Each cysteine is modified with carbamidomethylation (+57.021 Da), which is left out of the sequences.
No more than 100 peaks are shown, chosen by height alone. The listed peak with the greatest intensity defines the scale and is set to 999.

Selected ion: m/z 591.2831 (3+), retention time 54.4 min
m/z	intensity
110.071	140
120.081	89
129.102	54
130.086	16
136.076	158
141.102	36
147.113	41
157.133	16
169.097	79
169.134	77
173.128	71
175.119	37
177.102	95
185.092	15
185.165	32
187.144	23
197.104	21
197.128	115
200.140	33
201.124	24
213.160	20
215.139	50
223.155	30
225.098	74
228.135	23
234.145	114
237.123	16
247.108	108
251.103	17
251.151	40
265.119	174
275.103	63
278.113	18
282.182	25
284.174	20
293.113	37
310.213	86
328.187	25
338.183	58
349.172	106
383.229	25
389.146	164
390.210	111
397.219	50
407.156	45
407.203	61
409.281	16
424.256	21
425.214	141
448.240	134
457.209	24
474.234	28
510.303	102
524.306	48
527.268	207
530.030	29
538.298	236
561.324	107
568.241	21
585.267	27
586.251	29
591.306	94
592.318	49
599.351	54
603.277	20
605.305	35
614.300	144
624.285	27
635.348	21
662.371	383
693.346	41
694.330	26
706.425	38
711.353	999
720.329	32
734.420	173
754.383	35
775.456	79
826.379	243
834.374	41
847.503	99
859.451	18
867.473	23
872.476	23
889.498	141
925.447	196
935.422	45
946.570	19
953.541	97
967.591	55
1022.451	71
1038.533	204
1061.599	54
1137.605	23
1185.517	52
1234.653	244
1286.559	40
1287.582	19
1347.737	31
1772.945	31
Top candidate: GFPAITYSTNDSAYHK - high, 90%
Modified residues: none
Calculated mass: 1770.8213 Da
Share of listed intensity explained: 12%
Labelled peaks: imm. H at 110.071 | imm. F at 120.081 | y1-H2O at 129.102 | y1-NH3 at 130.086 | imm. Y at 136.076 | y1 at 147.113 | a2 at 177.102 | y2 at 284.174 | y5 at 605.305 | y6 at 720.329 | y7 at 834.374 | y8 at 935.422 | y9 at 1022.451 | y10 at 1185.517 | y11 at 1286.559
Probably mixed in: EYNITIVDSK (2+), giving y2 at 234.145 | b2 at 293.113 | y3 at 349.172 | b3 at 407.156 | y4 at 448.240 | y5 at 561.324 | y6 at 662.371 | y7 at 775.456 | y8 at 889.498

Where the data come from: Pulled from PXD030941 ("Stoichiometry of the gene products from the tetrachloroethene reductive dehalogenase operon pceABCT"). Proteolytic enzyme: trypsin. MS instrument: Orbitrap Exploris 480.